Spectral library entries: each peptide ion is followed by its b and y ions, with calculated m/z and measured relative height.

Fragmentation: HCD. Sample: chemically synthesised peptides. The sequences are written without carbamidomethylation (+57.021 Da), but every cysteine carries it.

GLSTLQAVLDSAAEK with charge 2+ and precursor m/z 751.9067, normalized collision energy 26
147.113 6 y1
171.113 17 b2
258.145 11 b3
276.155 7 y2
347.193 11 y3
359.193 14 b4
418.230 7 y4
472.277 19 b5
505.262 19 y5
516.272 6 y10^2+
572.814 6 y11^2+
600.335 11 b6
620.289 38 y6
623.338 3 y12^2+
666.854 6 y13^2+
671.372 12 b7
733.373 67 y7
770.441 10 b8
832.441 65 y8
883.525 4 b9
903.478 100 y9
998.552 2 b10
1031.537 97 y10
1144.621 26 y11
1227.658 1 b13
1245.668 10 y12
1332.701 9 y13

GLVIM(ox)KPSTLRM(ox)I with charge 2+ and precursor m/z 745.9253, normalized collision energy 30
171.113 13 b2
270.181 55 b3
279.137 2 y2
383.265 14 b4
435.238 4 y3
481.279 7 y8^2+
530.301 12 b5
548.323 3 y4
554.796 10 y9^2+
606.860 3 b11^2+
611.338 25 y10^2+
649.370 2 y5
658.396 4 b6
660.873 10 y11^2+
680.378 3 b12^2+
717.415 2 y12^2+
736.402 5 y6
833.455 100 y7
961.550 26 y8
1108.585 17 y9
1221.669 7 y10

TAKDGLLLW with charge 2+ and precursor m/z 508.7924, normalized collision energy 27
173.092 11 b2
205.097 100 y1
301.187 3 b3
318.181 35 y2
350.205 4 b7^2+
406.747 3 b8^2+
416.214 4 b4
586.320 16 b6
699.404 75 b7
812.488 80 b8
844.493 14 y7
915.530 2 y8

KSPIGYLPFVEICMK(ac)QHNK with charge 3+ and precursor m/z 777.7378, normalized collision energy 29
147.113 10 y1
157.097 4 b3^2+
216.134 19 b2
242.150 2 b5^2+
261.156 21 y2
398.215 19 y3
426.271 7 b4
428.750 13 b8^2+
494.229 14 y7^2+
526.273 12 y4
550.771 14 y8^2+
551.818 2 b10^2+
615.292 10 y9^2+
616.340 9 b11^2+
646.356 9 b6
664.826 8 y10^2+
696.379 25 y5
759.440 41 b7
786.887 100 y12^2+
827.419 34 y6
843.429 29 y13^2+
924.960 5 y14^2+
953.471 69 y15^2+
987.450 67 y7
1003.561 27 b9
1010.013 17 y16^2+
1058.540 49 y17^2+
1093.050 3 b18^2+
1100.534 29 y8
1102.056 17 y18^2+
1229.577 35 y9
1231.672 26 b11
1328.645 11 y10
1344.756 3 b12
1475.713 5 y11
1572.766 39 y12

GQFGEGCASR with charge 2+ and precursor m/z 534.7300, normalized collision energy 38
175.119 13 y1
186.087 69 b2
262.151 9 y2
333.156 3 b3
333.188 8 y3
442.190 1 y8^2+
493.219 8 y4
550.240 67 y5
679.283 24 y6
736.304 100 y7
883.373 89 y8

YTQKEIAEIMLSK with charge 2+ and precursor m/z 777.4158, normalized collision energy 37
147.113 34 y1
234.145 100 y2
265.118 14 b2
347.229 47 y3
393.177 6 b3
417.721 1 b7^2+
478.269 48 y4
482.243 12 b8^2+
521.272 6 b4
581.331 7 y10^2+
591.353 23 y5
650.314 25 b5
695.884 3 y12^2+
720.396 16 y6
763.398 14 b6
791.433 43 y7
834.436 8 b7
904.517 31 y8
963.478 34 b8
1033.560 36 y9
1076.562 19 b9
1161.655 21 y10
1207.603 5 b10
1289.713 3 y11

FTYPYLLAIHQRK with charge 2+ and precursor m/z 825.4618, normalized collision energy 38
249.123 23 b2
303.214 7 y2
376.730 3 y6^2+
431.272 13 y3
433.272 3 y7^2+
489.814 9 y8^2+
568.331 32 y4
571.346 8 y9^2+
619.872 20 y10^2+
681.415 31 y5
701.404 4 y11^2+
752.453 63 y6
865.537 65 y7
978.621 41 y8
1141.684 31 y9
1238.737 100 y10
1401.800 9 y11

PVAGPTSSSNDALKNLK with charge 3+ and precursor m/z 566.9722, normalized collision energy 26
147.113 3 y1
197.128 24 b2
260.197 1 y2
268.166 8 b3
325.187 4 b4
343.732 2 y6^2+
374.240 3 y3
401.245 1 y7^2+
458.267 1 y8^2+
501.783 2 y9^2+
502.335 3 y4
523.287 2 b6
545.299 2 y10^2+
588.815 3 y11^2+
610.320 1 b7
615.419 3 y5
639.338 1 y12^2+
686.456 4 y6
687.865 20 y13^2+
716.376 27 y14^2+
720.360 1 b15^2+
751.894 100 y15^2+
801.428 16 y16^2+
915.526 2 y8
1002.558 2 y9
1013.453 1 b11
1089.590 2 y10
1176.622 2 y11

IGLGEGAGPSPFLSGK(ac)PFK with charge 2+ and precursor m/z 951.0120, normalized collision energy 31
147.113 9 y1
171.113 12 b2
284.197 2 b3
294.181 6 y2
391.234 67 y3
470.261 2 b5
531.803 12 y9^2+
561.340 9 y4
598.320 2 b7
618.361 18 y5
623.845 7 y11^2+
652.356 11 y12^2+
705.393 34 y6
716.385 4 y14^2+
809.417 3 y16^2+
818.477 19 y7
839.426 2 b10
965.545 8 y8
1062.598 72 y9
1083.547 4 b12
1149.630 14 y10
1246.683 69 y11
1303.704 100 y12
1374.742 19 y13
1431.763 42 y14
1560.806 4 y15
1617.827 7 y16

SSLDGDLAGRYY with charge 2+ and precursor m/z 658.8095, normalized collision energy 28
175.071 31 b2
182.081 52 y1
288.155 5 b3
345.145 18 y2
403.182 19 b4
486.741 8 b10^2+
501.246 8 y3
558.267 71 y4
571.777 8 y10^2+
575.231 11 b6
629.304 92 y5
688.315 4 b7
742.388 55 y6
759.352 2 b8
857.415 23 y7
914.437 79 y8
972.474 16 b10
1029.464 100 y9
1142.548 16 y10
1229.580 3 y11

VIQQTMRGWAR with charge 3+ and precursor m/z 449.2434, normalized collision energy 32
175.119 9 y1
213.160 4 b2
246.156 2 y2
323.183 1 y5^2+
388.703 2 y6^2+
439.227 5 y7^2+
489.257 6 y4
503.256 17 y8^2+
567.285 100 y9^2+
623.827 35 y10^2+

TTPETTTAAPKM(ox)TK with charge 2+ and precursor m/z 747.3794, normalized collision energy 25
203.103 3 b2
533.284 2 y10^2+
620.344 5 y5
646.332 100 y12^2+
691.381 3 y6
696.856 1 y13^2+
762.418 3 y7
863.466 3 y8
964.513 3 y9
1065.561 2 y10
1291.656 11 y12

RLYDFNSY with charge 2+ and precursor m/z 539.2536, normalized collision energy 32
182.081 47 y1
269.113 26 y2
270.192 9 b2
433.256 15 b3
448.717 6 b7^2+
548.283 100 b4
695.351 51 b5
809.394 63 b6
896.426 24 b7

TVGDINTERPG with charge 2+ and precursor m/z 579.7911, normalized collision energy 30
76.039 10 y1
173.092 18 y2
201.123 38 b2
258.145 11 b3
329.193 5 y3
373.172 10 b4
458.236 5 y4
486.256 4 b5
493.749 10 b9^2+
529.267 6 y10^2+
542.275 22 b10^2+
559.283 10 y5
673.326 28 y6
701.346 20 b7
786.410 19 y7
830.389 18 b8
901.437 7 y8
958.459 100 y9
986.490 5 b9
1057.527 1 y10
1083.543 10 b10